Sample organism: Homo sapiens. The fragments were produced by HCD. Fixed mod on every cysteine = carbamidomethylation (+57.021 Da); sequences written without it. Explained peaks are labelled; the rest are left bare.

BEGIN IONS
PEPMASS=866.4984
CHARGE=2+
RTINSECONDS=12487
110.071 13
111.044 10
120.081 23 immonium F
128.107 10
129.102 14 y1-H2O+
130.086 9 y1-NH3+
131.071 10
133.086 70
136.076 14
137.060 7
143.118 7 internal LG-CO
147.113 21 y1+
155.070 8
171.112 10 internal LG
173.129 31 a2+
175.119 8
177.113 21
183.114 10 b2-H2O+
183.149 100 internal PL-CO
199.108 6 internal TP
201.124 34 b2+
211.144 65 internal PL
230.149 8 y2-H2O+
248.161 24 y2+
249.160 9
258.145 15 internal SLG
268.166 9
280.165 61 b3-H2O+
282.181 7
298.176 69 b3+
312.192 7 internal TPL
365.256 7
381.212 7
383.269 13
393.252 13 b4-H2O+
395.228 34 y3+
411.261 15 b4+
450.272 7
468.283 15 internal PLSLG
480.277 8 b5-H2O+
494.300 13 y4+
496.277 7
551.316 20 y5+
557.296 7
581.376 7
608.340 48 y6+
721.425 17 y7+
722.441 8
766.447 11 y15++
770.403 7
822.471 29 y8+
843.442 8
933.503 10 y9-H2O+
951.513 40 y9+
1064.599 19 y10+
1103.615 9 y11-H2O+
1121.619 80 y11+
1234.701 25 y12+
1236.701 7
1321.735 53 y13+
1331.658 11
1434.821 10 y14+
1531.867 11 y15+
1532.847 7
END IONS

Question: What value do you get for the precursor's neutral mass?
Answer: 1730.982 Da = 2 × (m/z − 1.00728).

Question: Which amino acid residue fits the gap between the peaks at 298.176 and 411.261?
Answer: The step is 113.085; leucine or isoleucine (L/I) has residue mass 113.084 and matches it.

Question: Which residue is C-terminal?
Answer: Lysine [K].

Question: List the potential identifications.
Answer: VTPLSLGIETLGGVFTK (confident)

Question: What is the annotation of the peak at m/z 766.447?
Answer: Ion y15++ is the peak at m/z 766.447: the last 15 residues (PLSLGIETLGGVFTK), charge 2+.